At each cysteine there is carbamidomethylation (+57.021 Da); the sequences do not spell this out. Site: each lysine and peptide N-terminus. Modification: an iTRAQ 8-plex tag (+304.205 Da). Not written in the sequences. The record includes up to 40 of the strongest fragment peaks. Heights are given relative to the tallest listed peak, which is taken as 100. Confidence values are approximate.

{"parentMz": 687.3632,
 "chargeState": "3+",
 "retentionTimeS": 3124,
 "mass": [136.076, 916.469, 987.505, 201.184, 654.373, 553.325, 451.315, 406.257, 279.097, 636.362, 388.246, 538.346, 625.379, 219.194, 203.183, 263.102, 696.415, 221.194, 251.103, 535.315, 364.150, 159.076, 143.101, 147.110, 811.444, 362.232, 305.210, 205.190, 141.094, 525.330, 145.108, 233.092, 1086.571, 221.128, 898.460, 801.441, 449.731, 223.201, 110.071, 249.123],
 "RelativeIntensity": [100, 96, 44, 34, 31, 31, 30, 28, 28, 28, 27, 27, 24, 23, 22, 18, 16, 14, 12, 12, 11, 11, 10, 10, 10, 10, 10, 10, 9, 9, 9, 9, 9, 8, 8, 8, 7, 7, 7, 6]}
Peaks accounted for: [(451.315, "y1"), (538.346, "y2"), (625.379, "y3"), (696.415, "y4"), (811.444, "y5"), (406.257, "b1"), (553.325, "b2"), (654.373, "b3"), (801.441, "b4"), (916.469, "b5"), (987.505, "b6"), (1086.571, "b7"), (535.315, "b2-H2O"), (636.362, "b3-H2O"), (898.460, "b5-H2O"), (525.330, "a2"), (159.076, "internal AS"), (221.128, "internal FT-CO"), (249.123, "internal FT"), (251.103, "internal YD-CO"), (263.102, "internal FD"), (279.097, "internal YD"), (364.150, "internal TFD"), (136.076, "Y immonium"), (305.210, "cleaved tag")]
ID: TFTFDAVYDASSK (confidence 99%)
Chemical formula: C80[13C]14H142N20[15N]2O29
Intensity explained: 75%
Backbone bonds with an ion: 12 of 12
Protein: Kinesin-like protein KIF3C (Kif3c, O55165)
Position in protein: 57-69
Order not shown by the fragments: none

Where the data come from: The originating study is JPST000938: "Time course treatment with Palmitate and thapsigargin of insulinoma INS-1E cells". Origin (species): Rattus rattus. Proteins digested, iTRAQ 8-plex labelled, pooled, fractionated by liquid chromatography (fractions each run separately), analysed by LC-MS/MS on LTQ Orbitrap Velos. Conditions of this sample: material: INS-1E insulinoma cells; strain: INS-1E. Enzymatic digestion was performed using trypsin. The instrument in this experiment was LTQ Orbitrap Velos; ions were fragmented by HCD.